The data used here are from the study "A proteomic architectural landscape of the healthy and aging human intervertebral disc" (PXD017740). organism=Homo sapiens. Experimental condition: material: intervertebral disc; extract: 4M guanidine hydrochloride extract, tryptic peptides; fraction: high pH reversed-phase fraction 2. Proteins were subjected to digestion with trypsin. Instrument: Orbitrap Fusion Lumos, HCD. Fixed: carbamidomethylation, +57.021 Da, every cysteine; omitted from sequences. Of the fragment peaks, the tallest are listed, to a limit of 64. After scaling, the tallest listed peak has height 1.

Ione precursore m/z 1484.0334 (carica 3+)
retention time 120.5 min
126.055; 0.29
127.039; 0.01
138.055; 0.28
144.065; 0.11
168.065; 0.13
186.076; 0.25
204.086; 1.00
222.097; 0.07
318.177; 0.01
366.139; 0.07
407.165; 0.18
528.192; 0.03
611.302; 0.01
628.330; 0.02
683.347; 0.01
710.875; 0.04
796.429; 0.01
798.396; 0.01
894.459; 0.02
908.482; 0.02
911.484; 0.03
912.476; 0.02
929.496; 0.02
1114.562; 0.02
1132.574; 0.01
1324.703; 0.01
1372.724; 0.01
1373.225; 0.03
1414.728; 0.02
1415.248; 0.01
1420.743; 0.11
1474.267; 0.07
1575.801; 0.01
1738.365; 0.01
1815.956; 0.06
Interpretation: IADTN[Glycan:HexNAc6Hex3]ITSIPQGLPPSLTELHLDGNK selected as M+1 (prob. 90%)
Mods: an N-glycan of composition HexNAc6Hex3 on N5; Formula: C186H306N38O86; Calculated mass: 4448.0739 Da; Bond coverage: 6 of 25; Precursor neutral mass: 4449.078 Da (M+1 peak)
Annotated peaks: 138.055 HexNAc fragment oxonium | 144.065 HexNAc fragment oxonium | 168.065 HexNAc-2H2O oxonium | 186.076 HexNAc-H2O oxonium | 204.086 HexNAc oxonium | 318.177 y_3 | 366.139 HexHexNAc oxonium | 528.192 Hex2HexNAc oxonium | 611.302 b_6-NH3 | 628.330 b_6 | 683.347 y_6 | 710.875 y_13²⁺ | 796.429 y_7 | 798.396 b_8-H2O | 908.482 y_17²⁺ | 911.484 b_9-H2O | 929.496 b_9 | 1324.703 b_13 | 1372.724 Y0²⁺ | 1373.225 Y0²⁺ iso1 | 1420.743 y_13 | 1474.267 Y1²⁺ | 1575.801 Y2²⁺ | 1815.956 y_17